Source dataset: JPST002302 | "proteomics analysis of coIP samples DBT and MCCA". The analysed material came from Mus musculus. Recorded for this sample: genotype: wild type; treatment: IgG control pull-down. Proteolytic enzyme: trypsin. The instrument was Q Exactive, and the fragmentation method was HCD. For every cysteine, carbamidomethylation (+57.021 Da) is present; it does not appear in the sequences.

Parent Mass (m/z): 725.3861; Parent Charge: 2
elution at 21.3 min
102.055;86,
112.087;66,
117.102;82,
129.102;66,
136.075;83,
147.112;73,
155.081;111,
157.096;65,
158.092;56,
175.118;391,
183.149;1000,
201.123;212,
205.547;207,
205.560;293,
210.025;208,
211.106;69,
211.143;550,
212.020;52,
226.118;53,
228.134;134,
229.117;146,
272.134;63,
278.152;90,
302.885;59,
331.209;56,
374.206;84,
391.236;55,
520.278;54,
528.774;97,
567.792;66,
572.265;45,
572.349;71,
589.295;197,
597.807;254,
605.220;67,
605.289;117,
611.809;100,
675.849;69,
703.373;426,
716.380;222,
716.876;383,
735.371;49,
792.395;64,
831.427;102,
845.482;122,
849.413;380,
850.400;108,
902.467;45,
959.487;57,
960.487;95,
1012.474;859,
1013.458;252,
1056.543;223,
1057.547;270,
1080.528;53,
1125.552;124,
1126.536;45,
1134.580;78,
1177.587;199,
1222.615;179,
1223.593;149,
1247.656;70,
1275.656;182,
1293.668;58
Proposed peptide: VGVPTETGALTLNR with a sodium ion in place of a proton (+21.982 Da) (unlocalised)
Confidence: tentative
Precursor neutral mass: 1448.758 Da
Fragment assignments: 175.118 (y1), 845.482 (y8), 597.807 (y11++), 1293.668 (y12), 675.849 (y13++), 157.096 (b2), 605.289 (b6), 1275.656 (b13), 158.092 (y1-NH3), 272.134 (y2-NH3), 1080.528 (y10-NH3), 1177.587 (y11-NH3), 589.295 (y11-NH3++), 129.102 (a2), 1247.656 (a13), 716.380 (parent-H2O++), 716.876 (parent-NH3++), 112.087 (immonium R-NH3)